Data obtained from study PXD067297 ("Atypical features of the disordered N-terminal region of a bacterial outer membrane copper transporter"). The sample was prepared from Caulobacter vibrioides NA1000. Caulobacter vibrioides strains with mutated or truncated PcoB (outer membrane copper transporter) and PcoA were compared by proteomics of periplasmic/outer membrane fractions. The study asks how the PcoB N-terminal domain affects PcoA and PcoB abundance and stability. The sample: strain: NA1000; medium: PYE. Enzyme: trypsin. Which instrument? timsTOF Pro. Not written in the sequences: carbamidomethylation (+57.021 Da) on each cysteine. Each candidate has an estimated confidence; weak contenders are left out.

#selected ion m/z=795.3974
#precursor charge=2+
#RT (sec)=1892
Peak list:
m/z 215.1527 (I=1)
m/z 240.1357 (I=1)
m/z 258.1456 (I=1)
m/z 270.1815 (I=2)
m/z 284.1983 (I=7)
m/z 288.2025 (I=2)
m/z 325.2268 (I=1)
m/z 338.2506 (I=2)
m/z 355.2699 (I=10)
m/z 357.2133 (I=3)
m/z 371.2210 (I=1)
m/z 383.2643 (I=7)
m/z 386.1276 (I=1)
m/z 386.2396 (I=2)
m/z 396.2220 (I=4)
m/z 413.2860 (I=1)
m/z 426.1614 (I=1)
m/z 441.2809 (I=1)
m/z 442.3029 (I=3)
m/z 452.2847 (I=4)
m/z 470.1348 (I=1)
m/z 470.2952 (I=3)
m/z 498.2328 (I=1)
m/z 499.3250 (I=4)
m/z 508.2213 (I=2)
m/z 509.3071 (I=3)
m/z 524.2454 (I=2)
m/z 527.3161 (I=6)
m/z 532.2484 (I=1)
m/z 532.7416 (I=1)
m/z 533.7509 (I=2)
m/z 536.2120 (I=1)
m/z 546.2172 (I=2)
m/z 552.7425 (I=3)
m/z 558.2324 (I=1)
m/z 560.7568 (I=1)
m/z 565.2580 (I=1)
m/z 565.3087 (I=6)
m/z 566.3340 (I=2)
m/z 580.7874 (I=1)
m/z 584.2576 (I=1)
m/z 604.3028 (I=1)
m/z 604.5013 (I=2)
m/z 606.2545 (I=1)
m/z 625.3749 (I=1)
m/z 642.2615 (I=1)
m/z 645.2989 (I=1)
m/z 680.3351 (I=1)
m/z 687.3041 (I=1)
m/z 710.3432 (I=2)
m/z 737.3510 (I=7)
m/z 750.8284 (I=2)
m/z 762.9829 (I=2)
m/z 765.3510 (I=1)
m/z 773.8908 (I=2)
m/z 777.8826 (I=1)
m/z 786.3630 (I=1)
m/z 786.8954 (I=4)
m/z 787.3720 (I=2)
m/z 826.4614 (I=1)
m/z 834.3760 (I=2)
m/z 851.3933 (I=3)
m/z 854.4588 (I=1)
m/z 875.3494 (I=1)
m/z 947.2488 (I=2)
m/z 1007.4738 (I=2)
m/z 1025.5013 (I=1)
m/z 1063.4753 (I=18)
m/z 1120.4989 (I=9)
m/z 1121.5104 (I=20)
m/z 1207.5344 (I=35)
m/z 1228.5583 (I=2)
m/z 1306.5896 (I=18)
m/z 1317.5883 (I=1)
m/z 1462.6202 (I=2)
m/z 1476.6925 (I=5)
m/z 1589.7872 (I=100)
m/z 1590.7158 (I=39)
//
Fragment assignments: y2 288.2025; y5 565.3087; y6 680.3351; y7 737.3510; y8 851.3933; y10 1063.4753; y10++ 532.2484; y11 1120.4989; y11++ 560.7568; y12 1207.5344; y13 1306.5896; y14++ 710.3432; y15 1476.6925; b3 284.1983; b4 383.2643; b5 470.2952; b6 527.3161; b11 1025.5013; y8-NH3 834.3760; y13-NH3++ 645.2989; b5-H2O 452.2847; b6-H2O 509.3071; b11-H2O 1007.4738; b13-H2O 1121.5104; a4 355.2699; a5 442.3029; a6 499.3250; p-NH3++ 786.8954; p 1589.7872; int. GLV 270.1815; int. GLVS 357.2133
Plausible peptides:
* IGLVSGPDNGDGGYIR (confident, 99%)
Formula: C68H108N20O24 | Precursor mass error: -2.7 ppm | Protein: TonB-dependent maltose outer membrane transporter malA (malA, A0A0H3C8W8) | Measured neutral mass: 1588.780 Da